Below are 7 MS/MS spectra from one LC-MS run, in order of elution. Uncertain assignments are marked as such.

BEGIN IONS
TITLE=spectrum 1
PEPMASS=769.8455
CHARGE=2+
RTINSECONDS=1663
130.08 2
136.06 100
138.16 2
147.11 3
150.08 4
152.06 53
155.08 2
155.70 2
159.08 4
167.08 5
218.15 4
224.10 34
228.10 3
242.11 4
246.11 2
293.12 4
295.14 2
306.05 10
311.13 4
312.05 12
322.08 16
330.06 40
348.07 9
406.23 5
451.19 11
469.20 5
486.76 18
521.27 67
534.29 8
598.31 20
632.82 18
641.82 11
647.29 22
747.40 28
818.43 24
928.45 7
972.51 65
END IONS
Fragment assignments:
- y1 +K, 147.11
- y2 +A, 218.15
- y4 +ST, 406.23
- y5 +Q, 534.29
- y8 +GGV, 747.40
- y9 +A, 818.43
- y11 +PG, 972.51
- y11++, 486.76
- y14++ +PGS(+79.97), 647.29
- b2 +TG, 159.08
- b3 +S, 246.11
- y1-NH3, 130.08
- y12-H3PO4++, 521.27
- y14-H3PO4++, 598.31
- y15-H3PO4++, 641.82
- b3-H2O, 228.10
- b6-H3PO4, 469.20
- internal-PG, 155.08
- internal-GSP-H2O, 224.10
- internal-GSP, 242.11
- internal-PGS(+79.97), 322.08
Potential peptides:
1) TGSPGS(+79.97)PGAGGVQSTAK (prob. 99%)
Mass error: -0.6 ppm
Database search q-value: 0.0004
Order not shown by the fragments: T1-G2, P4-S6, P7-G8, G10-V12, S14-T15

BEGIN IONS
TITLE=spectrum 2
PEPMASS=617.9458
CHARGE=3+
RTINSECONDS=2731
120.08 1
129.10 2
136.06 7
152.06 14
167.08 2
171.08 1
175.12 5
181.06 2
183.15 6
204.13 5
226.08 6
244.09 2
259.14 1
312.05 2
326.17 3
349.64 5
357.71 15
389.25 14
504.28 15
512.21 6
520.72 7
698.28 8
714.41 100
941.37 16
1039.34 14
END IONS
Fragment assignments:
- y1 +R, 175.12
- y3 +LT, 389.25
- y4 +D, 504.28
- y6 +PL, 714.41
- y6++, 357.71
- b9, 1039.34
- y2-NH3, 259.14
- b5-H3PO4, 512.21
- b7-H3PO4, 698.28
- b7-H3PO4++, 349.64
- b9-H3PO4, 941.37
- b10-H3PO4++, 520.72
- internal-EN-H2O, 226.08
- internal-EN, 244.09
- internal-PLD, 326.17
Potential peptides:
1) GRNDS(+79.97)GEENVPLDLTR (prob. 90%)
Mass error: -0.2 ppm
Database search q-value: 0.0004
Order not shown by the fragments: G1-N9, P11-L12, L14-T15

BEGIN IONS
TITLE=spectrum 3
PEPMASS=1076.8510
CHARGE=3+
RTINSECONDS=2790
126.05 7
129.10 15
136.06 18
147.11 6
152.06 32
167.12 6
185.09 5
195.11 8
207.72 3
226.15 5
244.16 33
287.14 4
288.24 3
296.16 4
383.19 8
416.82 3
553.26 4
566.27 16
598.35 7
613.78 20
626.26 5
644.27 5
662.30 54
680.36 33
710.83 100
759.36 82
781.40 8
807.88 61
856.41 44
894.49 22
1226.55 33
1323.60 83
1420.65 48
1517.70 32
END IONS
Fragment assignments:
- y1 +K, 147.11
- y11, 1226.55
- y11++, 613.78
- y12++ +P, 662.30
- y13++ +P, 710.83
- y14++ +P, 759.36
- y15++ +P, 807.88
- y16++ +P, 856.41
- b2 +SP, 185.09
- b4 +PT, 383.19
- b7 +PTV, 680.36
- b8 +T, 781.40
- b9 +L, 894.49
- b13, 1323.60
- b14 +P, 1420.65
- b15 +P, 1517.70
- y1-H2O, 129.10
- internal-PP-CO, 167.12
- internal-PP, 195.11
- internal-PPT, 296.16
Potential peptides:
1) SPPTPTVTLGPDC(+57.02)PPPPPPPPPNNNNNNNSK (prob. 90%)
Mass error: +0.2 ppm
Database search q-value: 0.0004
Order not shown by the fragments: S1-P2, P3-T4, P5-V7, G10-C13, P21-S30

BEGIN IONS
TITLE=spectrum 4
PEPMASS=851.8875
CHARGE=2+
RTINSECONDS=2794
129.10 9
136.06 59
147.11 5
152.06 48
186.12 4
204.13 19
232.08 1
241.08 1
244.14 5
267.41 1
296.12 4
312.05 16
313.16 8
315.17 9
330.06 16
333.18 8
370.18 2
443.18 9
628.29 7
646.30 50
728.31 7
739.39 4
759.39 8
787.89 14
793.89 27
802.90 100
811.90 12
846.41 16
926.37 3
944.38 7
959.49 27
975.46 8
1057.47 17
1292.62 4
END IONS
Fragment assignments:
- y1 +K, 147.11
- y2 +G, 204.13
- y3 +E, 333.18
- y6 +PSE, 646.30
- y7 +L, 759.39
- y9 +SE, 975.46
- b2 +RS, 244.14
- b6, 728.31
- b8 +SE, 944.38
- b9 +L, 1057.47
- y1-H2O, 129.10
- y2-H2O, 186.12
- y3-H2O, 315.17
- y6-H2O, 628.29
- b3-H3PO4, 313.16
- b4-H3PO4, 370.18
- b8-H3PO4, 846.41
- b8-H2O, 926.37
- b9-H3PO4, 959.49
- precursor-H3PO4++, 802.90
- internal-PSEE, 443.18
Potential peptides:
1) RSS(+79.97)GFISELPSEEGK (prob. 90%)
2) RS(+79.97)SGFISELPSEEGK (prob. 10%)
Mass error: -0.4 ppm
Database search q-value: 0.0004
Order not shown by the fragments: R1-S2, S3-I6, S7-E8, P10-E12

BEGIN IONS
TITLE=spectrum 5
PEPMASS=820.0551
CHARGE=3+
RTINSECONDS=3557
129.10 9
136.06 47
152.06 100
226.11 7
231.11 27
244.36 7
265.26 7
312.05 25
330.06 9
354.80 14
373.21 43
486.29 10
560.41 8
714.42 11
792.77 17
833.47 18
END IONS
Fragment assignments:
- y3 +PEK, 373.21
- y4 +L, 486.29
- y7 +FTV, 833.47
- y1-H2O, 129.10
Potential peptides:
1) KIEEAM(+15.99)DGSET(+79.97)PQLFTVLPEK (prob. 50%)
2) KIEEAM(+15.99)DGS(+79.97)ETPQLFTVLPEK (prob. 10%)
3) other (prob. 40%)

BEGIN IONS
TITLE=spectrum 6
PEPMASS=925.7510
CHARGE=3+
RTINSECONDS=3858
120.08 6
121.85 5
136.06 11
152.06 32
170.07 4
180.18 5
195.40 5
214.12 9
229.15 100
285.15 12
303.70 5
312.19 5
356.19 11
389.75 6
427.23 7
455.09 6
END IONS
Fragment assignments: -
Potential peptides: none found

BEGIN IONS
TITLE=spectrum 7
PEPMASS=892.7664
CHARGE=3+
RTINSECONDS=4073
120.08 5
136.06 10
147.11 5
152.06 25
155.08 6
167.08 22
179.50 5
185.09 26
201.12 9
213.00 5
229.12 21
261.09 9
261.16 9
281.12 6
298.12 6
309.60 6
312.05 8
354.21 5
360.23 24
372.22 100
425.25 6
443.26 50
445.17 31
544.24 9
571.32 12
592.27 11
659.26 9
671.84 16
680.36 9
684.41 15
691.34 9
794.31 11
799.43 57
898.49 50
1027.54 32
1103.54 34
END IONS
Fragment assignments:
- y1 +K, 147.11
- y4 +PGA, 372.22
- y5 +A, 443.26
- y6 +Q, 571.32
- y7 +I, 684.41
- y8 +D, 799.43
- y9 +V, 898.49
- y10 +E, 1027.54
- y13++ +PSM, 671.84
- b2 +VE, 229.12
- y4-H2O, 354.21
- a2, 201.12
- internal-PG, 155.08
- internal-PS-H2O, 167.08
- internal-PS, 185.09
- internal-ME, 261.09
- internal-PSME, 445.17
- internal-PSMEV, 544.24
Potential peptides:
1) VEVTS(+79.97)PNLDVSLPSMEVDIQAPGAK (prob. 60%)
2) VEVTSPNLDVS(+79.97)LPSMEVDIQAPGAK (prob. 15%)
3) VEVT(+79.97)SPNLDVSLPSMEVDIQAPGAK (prob. 10%)

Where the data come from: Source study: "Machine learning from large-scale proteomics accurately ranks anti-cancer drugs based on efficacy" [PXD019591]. Source species: Homo sapiens. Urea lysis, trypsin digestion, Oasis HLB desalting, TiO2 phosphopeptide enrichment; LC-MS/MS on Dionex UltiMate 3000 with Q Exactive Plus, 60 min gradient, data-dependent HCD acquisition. The sample: material: cancer cell line. Protease: trypsin. Which instrument? Q Exactive Plus.